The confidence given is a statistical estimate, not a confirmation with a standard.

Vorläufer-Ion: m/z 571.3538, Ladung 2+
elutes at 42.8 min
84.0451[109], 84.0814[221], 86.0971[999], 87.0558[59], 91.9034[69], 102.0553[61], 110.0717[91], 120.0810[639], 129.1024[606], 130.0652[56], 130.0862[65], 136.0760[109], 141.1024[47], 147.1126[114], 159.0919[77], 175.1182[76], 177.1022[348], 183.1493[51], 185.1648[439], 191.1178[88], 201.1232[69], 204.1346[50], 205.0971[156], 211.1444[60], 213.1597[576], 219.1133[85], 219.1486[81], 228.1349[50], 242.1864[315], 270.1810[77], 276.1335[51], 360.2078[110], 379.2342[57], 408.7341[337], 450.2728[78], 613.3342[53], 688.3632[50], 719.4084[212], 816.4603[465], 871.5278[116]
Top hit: LVIPPALAYGK
Match confidence: secure, 99%
PTMs: none
Formula: C56H92N12O13
Theoretical neutral mass: 1140.6907 Da
Intensity explained: 62%
Measured neutral mass: 1140.693 Da
Annotation:
84.0451[109] [unassigned], 84.0814[221] [immonium K-NH3], 86.0971[999] [immonium L/I], 87.0558[59] [unassigned], 91.9034[69] [unassigned], 102.0553[61] [unassigned], 110.0717[91] [unassigned], 120.0810[639] [unassigned], 129.1024[606] [y1-H2O], 130.0652[56] [unassigned], 130.0862[65] [y1-NH3], 136.0760[109] [immonium Y], 141.1024[47] [unassigned], 147.1126[114] [y1], 159.0919[77] [unassigned], 175.1182[76] [unassigned], 177.1022[348] [unassigned], 183.1493[51] [IP-CO internal], 185.1648[439] [a2], 191.1178[88] [unassigned], 201.1232[69] [unassigned], 204.1346[50] [y2], 205.0971[156] [unassigned], 211.1444[60] [IP internal], 213.1597[576] [b2], 219.1133[85] [unassigned], 219.1486[81] [unassigned], 228.1349[50] [unassigned], 242.1864[315] [unassigned], 270.1810[77] [unassigned], 276.1335[51] [unassigned], 360.2078[110] [y7^2], 379.2342[57] [IPPA internal], 408.7341[337] [y8^2], 450.2728[78] [PPALA internal], 613.3342[53] [PPALAY internal], 688.3632[50] [unassigned], 719.4084[212] [y7], 816.4603[465] [y8], 871.5278[116] [unassigned]

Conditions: Digested with trypsin. How were the spectra acquired? On Q Exactive HF, using HCD.